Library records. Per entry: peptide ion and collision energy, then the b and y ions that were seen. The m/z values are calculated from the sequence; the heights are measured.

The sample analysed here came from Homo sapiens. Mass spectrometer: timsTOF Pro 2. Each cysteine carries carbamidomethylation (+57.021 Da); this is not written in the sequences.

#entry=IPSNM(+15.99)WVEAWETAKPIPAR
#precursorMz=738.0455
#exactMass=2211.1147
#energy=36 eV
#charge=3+
#  mz  height  Annotation
1  341.224  0.09  y6^2
2  343.209  0.58  y3
3  427.266  0.34  y8^2
4  553.346  1.00  y5
5  559.254  0.21  b5
6  620.346  0.64  y11^2
7  681.441  0.59  y6
8  684.867  0.52  y12^2
9  734.401  0.35  y13^2
10  745.334  0.33  b6
11  752.478  0.45  y7
12  827.441  0.45  y14^2
13  844.402  0.16  b7
14  853.525  0.50  y8
15  900.959  0.48  y15^2
16  935.464  0.27  b16^2
17  982.568  0.23  y9
18  1044.482  0.29  b9
19  1168.647  0.03  y10
20  1239.684  0.24  y11

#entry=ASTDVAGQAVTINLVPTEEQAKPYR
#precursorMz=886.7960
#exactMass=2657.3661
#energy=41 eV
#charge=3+
#  mz  height  Annotation
1  375.151  0.60  b4
2  435.235  0.79  y3
3  474.219  0.48  b5
4  545.257  0.71  b6
5  563.330  0.65  y4
6  602.278  0.56  b7
7  609.809  0.63  y10^2
8  730.337  0.54  b8
9  762.426  0.45  y6
10  801.374  0.48  b9
11  879.973  0.69  y15^2
12  900.442  0.45  b10
13  929.507  0.80  y16^2
14  965.026  0.57  y17^2
15  1020.511  0.66  y8
16  1057.566  0.64  y19^2
17  1093.084  1.00  y20^2
18  1121.559  0.64  y9
19  1218.611  0.20  y10

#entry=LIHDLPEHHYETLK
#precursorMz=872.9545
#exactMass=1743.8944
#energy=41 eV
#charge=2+
#  mz  height  Annotation
1  364.234  0.86  b3
2  479.261  1.00  b4
3  490.287  0.54  y4
4  790.409  0.68  y6
5  1153.564  0.58  y9

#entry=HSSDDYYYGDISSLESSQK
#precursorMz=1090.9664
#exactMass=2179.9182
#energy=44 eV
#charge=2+
#  mz  height  Annotation
1  449.235  0.24  y4
2  542.184  0.38  b5
3  578.278  0.59  y5
4  691.362  1.00  y6
5  865.426  0.47  y8
6  978.510  0.74  y9
7  1093.537  0.27  y10
8  1316.507  0.35  b11